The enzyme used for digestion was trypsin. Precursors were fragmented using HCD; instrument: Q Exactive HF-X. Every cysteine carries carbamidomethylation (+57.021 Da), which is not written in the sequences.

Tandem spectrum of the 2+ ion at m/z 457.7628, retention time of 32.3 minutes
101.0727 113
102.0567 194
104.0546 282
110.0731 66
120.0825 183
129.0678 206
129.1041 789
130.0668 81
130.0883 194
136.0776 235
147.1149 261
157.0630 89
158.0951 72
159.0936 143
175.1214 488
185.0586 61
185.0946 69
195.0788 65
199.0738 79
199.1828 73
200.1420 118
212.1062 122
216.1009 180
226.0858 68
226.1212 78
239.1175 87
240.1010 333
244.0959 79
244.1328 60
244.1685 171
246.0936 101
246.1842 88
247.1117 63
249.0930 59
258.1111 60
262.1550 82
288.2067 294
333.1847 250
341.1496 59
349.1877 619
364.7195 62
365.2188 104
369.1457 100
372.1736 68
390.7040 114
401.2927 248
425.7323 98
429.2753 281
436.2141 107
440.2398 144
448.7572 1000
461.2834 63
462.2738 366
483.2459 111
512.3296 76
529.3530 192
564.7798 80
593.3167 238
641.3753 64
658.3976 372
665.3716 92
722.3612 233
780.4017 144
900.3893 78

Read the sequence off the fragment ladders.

For precursor m/z 457.7628 and charge 2+: neutral mass 913.511 Da.

y-ion series, C-terminus onward, starting at 19.018 (water plus a proton):
y1 175.1214: +156.1036 = R
y2 288.2067: +113.0853 = L/I
y3 401.2927: +113.0860 = L/I
y4 529.3530: +128.0603 = Q
y5 658.3976: +129.0446 = E
Spacing between the final y ion and MH+: 256.12 = possibly Q + Q

That gives [256.12]EQLLR; these steps do not settle the rest. Mass does not tell L from I, so L stands for either.

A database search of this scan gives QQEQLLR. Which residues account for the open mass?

QQ accounts for the 256.12 gap (calc. 256.117).
Its calculated mass is 913.498 Da, and the precursor gives 913.511.

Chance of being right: 99%
Fragment annotation:
448.76 → prec-H2O++
175.12 → y1+
658.40 → y5+
240.10 → b2-NH3+
288.21 → y2+
401.29 → y3+
102.06 → imm(E)
529.35 → y4+
101.07 → a1+
369.15 → b3-NH3+
239.12 → b2-H2O+
512.33 → y4-NH3+
158.10 → y1-NH3+
641.38 → y5-NH3+
Probable co-eluting peptide: NEYDKEMLSSR/3 at m/z 457.88, with b2+ 244.10, y2+ 262.16, y3+ 349.19, y4+ 462.27, y5+ 593.32, y6+ 722.36